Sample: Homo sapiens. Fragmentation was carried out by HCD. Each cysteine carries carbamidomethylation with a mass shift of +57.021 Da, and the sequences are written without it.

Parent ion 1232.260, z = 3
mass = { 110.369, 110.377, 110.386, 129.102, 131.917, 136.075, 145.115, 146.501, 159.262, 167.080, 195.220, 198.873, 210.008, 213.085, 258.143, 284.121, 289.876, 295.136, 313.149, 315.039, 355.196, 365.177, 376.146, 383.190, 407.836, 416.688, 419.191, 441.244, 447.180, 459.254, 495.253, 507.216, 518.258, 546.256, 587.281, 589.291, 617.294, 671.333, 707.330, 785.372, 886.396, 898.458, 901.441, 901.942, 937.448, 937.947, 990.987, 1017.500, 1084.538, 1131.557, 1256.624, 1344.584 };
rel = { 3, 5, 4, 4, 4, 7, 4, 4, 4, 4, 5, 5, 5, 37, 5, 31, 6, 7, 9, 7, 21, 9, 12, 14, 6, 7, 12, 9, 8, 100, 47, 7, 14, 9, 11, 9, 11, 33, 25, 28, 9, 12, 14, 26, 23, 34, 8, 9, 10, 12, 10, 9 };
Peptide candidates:
- VKQADSGSSEEKQLYN[+0.9840]KYPDAVATWLNPDPSQK 25%
- VKQADSGSSEEKQ[+0.9840]LYNKYPDAVATWLNPDPSQK 15%
- VKQ[+0.9840]ADSGSSEEKQLYNKYPDAVATWLNPDPSQK 15%
Annotated peaks, assuming the first: 459.254 (y4), 671.333 (y6), 284.121 (internal PDA), 785.372 (y7), 901.942 (y16^2+ iso1), 901.441 (y16^2+), 383.190 (internal PDAV), 376.146 (internal YPD), 898.458 (y8), 1256.624 (y11), 1084.538 (y9), 313.149 (internal PSQ), 441.244 (y4-H2O), 295.136 (internal PSQ-H2O), 136.075 (Y immonium), 258.143 (y2-NH3), 129.102 (y1-H2O)